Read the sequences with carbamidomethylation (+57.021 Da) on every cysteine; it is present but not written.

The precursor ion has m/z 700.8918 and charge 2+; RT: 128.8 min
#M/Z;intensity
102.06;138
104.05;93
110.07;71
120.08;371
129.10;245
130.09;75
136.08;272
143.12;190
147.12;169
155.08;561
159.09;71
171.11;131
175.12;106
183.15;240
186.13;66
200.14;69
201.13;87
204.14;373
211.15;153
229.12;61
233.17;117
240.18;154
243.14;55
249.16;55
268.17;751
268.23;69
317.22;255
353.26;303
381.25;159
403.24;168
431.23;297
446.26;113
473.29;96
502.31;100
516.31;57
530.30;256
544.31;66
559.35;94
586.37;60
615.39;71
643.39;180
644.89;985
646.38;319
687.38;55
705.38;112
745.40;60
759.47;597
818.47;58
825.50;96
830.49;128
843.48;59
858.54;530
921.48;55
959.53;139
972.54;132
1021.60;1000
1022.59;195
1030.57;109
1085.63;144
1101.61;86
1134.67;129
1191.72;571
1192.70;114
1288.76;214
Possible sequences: {"GIEAAEMLLANLR": 0.90}
Modifications: none; Calculated mass: 1399.7493 Da; Precursor mass error: +14.1 ppm; Share of listed intensity explained: 10%; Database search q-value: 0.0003; Protein: RNA 3'-terminal phosphate cyclase (RTCA, O00442); Residues: 274-286; Order taken from the database: G1-I2, M7-L8, A10-L12
Annotated peaks: y1 at 175.12, y4 at 473.29, y5 at 586.37, y7 at 830.49, y8 at 959.53, y9 at 1030.57, y10 at 1101.61, b2 at 171.11, a2 at 143.12, immonium E at 102.06, immonium M at 104.05

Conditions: Source organism: Homo sapiens. The sample: strain: HK-2; material: cells; treatment: sodium oxalate. Enzyme used for proteolysis: trypsin. MS2 spectra: HCD, acquired on Q Exactive.